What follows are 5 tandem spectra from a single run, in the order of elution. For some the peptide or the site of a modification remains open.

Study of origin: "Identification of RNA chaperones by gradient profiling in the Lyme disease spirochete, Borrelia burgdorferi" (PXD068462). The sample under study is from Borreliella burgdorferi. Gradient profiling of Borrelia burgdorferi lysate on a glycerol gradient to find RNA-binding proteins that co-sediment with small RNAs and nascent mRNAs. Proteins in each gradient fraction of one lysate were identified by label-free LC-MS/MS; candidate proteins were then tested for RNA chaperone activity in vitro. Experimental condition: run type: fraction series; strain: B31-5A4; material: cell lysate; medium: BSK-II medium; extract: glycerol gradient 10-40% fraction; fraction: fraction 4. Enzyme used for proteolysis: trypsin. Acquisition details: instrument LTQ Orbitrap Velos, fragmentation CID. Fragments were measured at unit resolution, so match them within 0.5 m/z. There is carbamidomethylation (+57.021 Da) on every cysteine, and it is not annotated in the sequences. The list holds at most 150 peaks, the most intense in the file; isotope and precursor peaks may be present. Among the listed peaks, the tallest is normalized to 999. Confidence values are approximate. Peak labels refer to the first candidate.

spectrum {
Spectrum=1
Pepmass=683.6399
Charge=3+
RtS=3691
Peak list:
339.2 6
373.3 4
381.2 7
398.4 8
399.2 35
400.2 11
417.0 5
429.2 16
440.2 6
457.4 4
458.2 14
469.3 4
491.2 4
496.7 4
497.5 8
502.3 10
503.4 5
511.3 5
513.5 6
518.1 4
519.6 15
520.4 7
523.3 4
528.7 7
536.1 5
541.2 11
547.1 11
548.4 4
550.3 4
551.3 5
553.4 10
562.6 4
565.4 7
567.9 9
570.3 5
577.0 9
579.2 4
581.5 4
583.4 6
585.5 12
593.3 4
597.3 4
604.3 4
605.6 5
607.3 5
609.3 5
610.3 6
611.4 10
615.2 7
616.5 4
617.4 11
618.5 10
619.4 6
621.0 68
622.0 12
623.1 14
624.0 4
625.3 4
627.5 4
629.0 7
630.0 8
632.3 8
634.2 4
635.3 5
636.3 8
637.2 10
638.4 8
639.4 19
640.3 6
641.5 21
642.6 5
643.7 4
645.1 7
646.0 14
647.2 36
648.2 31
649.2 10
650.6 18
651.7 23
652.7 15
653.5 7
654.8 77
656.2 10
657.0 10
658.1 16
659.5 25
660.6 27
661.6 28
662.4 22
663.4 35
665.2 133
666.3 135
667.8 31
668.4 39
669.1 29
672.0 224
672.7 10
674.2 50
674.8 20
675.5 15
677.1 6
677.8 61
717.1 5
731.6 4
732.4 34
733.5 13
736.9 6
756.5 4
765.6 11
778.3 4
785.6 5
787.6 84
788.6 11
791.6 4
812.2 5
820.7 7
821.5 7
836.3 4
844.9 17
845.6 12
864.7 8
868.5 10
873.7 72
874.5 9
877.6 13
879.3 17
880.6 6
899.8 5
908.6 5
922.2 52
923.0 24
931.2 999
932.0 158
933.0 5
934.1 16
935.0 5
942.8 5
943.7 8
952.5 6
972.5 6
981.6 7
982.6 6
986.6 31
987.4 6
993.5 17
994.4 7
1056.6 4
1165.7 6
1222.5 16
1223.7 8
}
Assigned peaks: 732.4 [y(6)+], 668.4 [y(12)++], 787.6 [y(14)++], 873.7 [y(16)++], 931.2 [y(17)++], 621.0 [y(17)+++], 654.8 [y(18)+++], 677.8 [parent-H2O+++], 733.5 [y(6)+ isotope]
Candidate sequences:
- STN[+0.9840]GDTHLGGDNFDDEIIK (90%)
Calculated mass: 2047.8971 Da; Mass error: +0.4 ppm; Explained intensity: 41%; Bonds covered: 6 of 18; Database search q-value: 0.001

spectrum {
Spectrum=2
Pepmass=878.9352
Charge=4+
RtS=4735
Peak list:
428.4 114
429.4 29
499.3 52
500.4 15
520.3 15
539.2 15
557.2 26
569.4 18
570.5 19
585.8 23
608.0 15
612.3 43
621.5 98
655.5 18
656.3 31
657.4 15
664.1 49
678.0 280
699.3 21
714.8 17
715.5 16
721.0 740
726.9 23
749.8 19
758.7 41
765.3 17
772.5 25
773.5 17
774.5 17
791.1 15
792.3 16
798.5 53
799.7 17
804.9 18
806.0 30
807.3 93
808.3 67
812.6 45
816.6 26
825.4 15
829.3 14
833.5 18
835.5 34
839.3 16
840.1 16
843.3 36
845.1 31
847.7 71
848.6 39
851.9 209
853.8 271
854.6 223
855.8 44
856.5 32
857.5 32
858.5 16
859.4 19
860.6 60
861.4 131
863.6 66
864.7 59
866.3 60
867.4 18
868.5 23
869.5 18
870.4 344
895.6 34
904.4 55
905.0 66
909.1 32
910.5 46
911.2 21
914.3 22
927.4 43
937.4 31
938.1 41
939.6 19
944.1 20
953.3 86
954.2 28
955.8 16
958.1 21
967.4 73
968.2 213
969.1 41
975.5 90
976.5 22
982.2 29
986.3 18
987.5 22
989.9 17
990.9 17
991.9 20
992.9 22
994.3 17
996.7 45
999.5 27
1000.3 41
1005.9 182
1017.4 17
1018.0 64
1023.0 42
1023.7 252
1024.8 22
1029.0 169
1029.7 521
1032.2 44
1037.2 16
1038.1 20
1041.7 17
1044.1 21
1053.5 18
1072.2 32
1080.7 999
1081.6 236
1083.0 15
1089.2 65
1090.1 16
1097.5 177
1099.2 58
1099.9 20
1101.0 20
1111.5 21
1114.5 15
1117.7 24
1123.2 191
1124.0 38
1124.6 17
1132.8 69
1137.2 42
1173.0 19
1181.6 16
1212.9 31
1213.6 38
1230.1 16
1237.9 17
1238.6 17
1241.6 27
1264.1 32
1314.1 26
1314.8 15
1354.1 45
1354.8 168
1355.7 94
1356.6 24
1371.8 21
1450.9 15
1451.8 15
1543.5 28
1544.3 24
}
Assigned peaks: 428.4 [y(4)+], 499.3 [y(5)+], 612.3 [y(6)+], 772.5 [y(7)+], 1029.7 [y(29)+++], 953.3 [b(18)++], 968.2 [b(27)+++], 1123.2 [b(32)+++], 1080.7 [b(21)-H2O++], 721.0 [b(21)-H2O+++], 429.4 [y(4)+ isotope], 500.4 [y(5)+ isotope]
Candidate sequences:
- TIVLGVNDHDINSDLKAVSN[+0.9840]ASCTTNCLAPLAK (40%)
- TIVLGVNDHDIN[+0.9840]SDLKAVSNASCTTNCLAPLAK (25%)
- TIVLGVN[+0.9840]DHDINSDLKAVSNASCTTNCLAPLAK (15%)
- something else (20%)

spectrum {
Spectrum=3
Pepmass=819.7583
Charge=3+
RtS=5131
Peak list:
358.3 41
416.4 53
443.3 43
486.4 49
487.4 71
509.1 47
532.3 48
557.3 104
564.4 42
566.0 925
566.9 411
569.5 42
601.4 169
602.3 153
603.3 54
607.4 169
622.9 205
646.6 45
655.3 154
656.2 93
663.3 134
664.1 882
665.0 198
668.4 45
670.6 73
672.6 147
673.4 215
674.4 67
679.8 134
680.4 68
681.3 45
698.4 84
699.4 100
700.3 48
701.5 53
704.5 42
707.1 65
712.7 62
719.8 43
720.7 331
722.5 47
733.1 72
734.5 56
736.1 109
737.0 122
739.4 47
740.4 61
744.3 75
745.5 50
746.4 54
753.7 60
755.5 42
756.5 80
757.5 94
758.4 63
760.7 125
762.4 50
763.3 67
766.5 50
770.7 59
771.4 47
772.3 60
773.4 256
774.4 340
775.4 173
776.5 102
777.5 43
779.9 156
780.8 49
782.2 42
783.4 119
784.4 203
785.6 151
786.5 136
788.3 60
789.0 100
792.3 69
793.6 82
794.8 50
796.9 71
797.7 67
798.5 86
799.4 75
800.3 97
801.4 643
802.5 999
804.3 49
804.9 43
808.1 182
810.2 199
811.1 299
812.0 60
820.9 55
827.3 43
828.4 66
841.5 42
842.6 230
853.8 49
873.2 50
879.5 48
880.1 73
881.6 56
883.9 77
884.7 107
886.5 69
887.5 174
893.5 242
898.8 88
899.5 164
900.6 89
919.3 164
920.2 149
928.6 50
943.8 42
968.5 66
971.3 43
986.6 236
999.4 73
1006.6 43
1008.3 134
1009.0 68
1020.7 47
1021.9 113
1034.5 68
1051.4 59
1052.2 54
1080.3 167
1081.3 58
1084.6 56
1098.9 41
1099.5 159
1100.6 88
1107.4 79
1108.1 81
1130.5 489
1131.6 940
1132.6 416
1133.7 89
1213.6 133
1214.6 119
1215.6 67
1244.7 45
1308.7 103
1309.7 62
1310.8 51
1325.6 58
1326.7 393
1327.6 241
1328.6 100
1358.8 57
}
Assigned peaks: 602.3 [y(6)+], 673.4 [y(7)+], 774.4 [y(8)+], 887.5 [y(9)+], 1034.5 [y(10)+], 1131.6 [y(11)+], 1244.7 [y(12)+], 622.9 [y(12)++], 779.9 [y(15)++], 1008.3 [y(20)++], 443.3 [b(4)+], 699.4 [b(7)+], 828.4 [b(8)+], 899.5 [b(9)+], 986.6 [b(10)+], 1213.6 [b(12)+], 607.4 [b(12)++], 1326.7 [b(13)+], 664.1 [b(13)++], 842.6 [b(16)++], 1021.9 [b(20)++], 968.5 [b(10)-H2O+], 603.3 [y(6)+ isotope], 674.4 [y(7)+ isotope], 700.3 [b(7)+ isotope], 775.4 [y(8)+ isotope], 900.6 [b(9)+ isotope], 1132.6 [y(11)+ isotope], 1214.6 [b(12)+ isotope], 1327.6 [b(13)+ isotope]
Candidate sequences:
- IELSGAQEASINLPFITADAN[+0.9840]GPK (85%)
- something else (15%)
Calculated mass: 2456.2435 Da; Mass error: +3.9 ppm; Explained intensity: 32%; Bonds covered: 13 of 23; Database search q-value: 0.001

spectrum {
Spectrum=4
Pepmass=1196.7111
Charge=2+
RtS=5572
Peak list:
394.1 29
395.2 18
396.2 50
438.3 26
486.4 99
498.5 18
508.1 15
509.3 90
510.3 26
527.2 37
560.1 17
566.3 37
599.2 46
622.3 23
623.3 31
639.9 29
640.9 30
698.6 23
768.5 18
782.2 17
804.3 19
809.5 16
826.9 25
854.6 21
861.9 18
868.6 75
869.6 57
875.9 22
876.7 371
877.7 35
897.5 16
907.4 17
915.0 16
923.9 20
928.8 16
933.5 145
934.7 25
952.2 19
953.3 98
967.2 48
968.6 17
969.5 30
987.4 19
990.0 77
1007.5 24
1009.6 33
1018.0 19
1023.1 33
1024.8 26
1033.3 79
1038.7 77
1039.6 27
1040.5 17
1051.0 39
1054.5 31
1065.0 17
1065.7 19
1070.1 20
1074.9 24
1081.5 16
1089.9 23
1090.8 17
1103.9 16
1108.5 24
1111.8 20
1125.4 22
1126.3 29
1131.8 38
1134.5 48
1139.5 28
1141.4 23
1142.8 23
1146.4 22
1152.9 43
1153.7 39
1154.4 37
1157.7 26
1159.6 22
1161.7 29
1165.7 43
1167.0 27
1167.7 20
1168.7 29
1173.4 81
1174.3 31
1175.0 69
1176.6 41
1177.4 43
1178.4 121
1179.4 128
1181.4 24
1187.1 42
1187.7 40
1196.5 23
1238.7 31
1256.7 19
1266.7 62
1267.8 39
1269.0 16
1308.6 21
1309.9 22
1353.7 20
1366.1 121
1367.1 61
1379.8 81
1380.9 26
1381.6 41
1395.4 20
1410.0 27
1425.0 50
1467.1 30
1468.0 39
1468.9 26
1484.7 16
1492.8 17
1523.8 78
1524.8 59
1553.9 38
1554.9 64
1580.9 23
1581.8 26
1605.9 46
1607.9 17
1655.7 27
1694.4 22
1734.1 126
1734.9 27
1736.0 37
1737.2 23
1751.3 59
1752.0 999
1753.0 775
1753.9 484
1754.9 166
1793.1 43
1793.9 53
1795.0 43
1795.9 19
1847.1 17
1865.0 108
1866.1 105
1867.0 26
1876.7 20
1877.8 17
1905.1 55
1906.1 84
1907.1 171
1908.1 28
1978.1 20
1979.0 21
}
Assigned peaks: 486.4 [y(4)+], 599.2 [y(5)+], 698.6 [y(6)+], 868.6 [y(8)+], 1038.7 [y(10)+], 1366.1 [y(14)+], 1553.9 [y(16)+], 1752.0 [y(18)+], 876.7 [y(18)++], 1865.0 [y(19)+], 933.5 [y(19)++], 527.2 [b(6)+], 1523.8 [b(17)+], 1580.9 [b(18)+], 1793.1 [b(20)+], 1906.1 [b(21)+], 1734.1 [y(18)-H2O+], 396.2 [b(5)-H2O+], 509.3 [b(6)-H2O+], 622.3 [b(7)-H2O+], 510.3 [b(6)-H2O+ isotope], 1039.6 [y(10)+ isotope], 1367.1 [y(14)+ isotope], 1524.8 [b(17)+ isotope], 1581.8 [b(18)+ isotope], 1753.0 [y(18)+ isotope], 1793.9 [b(20)+ isotope], 1866.1 [y(19)+ isotope]
Candidate sequences:
- AAALSIIPTSTGAAKAVGLVLPELK with an M+1 precursor (99%)
Calculated mass: 2390.4148 Da; Explained intensity: 45%; Bonds covered: 10 of 24; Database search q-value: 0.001

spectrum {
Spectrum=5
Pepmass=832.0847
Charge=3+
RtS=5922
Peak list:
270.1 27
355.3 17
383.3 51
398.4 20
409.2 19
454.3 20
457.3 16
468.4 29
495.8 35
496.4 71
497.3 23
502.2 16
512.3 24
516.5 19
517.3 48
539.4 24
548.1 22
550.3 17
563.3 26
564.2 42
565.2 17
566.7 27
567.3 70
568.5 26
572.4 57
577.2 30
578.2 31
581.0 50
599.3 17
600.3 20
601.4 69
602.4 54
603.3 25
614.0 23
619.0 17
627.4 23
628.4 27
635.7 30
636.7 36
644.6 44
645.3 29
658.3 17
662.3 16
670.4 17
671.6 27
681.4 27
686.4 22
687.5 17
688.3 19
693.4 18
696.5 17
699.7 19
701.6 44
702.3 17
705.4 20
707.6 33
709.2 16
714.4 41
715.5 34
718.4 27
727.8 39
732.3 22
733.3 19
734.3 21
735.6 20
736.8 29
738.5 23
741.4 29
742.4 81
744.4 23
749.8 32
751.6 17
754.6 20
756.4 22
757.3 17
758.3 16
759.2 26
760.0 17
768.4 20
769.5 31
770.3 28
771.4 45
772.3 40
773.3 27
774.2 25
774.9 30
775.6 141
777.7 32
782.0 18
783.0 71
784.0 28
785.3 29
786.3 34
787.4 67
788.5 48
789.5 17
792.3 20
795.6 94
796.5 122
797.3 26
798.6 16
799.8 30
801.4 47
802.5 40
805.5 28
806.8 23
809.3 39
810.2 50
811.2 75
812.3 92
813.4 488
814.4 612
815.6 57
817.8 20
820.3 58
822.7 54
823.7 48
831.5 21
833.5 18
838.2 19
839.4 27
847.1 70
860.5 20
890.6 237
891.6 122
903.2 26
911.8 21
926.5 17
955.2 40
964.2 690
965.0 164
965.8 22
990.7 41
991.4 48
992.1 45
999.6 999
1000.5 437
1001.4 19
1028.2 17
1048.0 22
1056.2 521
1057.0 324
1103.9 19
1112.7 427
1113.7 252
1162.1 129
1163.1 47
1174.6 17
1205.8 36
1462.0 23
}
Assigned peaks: 512.3 [y(4)+], 627.4 [y(5)+], 890.6 [y(14)++], 964.2 [y(15)++], 999.6 [y(16)++], 1112.7 [y(18)++], 742.4 [y(18)+++], 1162.1 [y(19)++], 270.1 [b(3)+], 496.4 [b(5)+], 567.3 [b(6)+], 714.4 [b(7)+], 801.4 [b(8)+], 1205.8 [b(11)+], 812.3 [b(14)++], 1056.2 [y(17)++ or b(18)++], 497.3 [b(5)+ isotope], 568.5 [b(6)+ isotope]
Candidate sequences:
- GLVLIAFSQYLQQ[+0.9840]CPFDEHVK with an M+1 precursor (60%)
- GLVLIAFSQYLQ[+0.9840]QCPFDEHVK with an M+1 precursor (25%)
- something else (15%)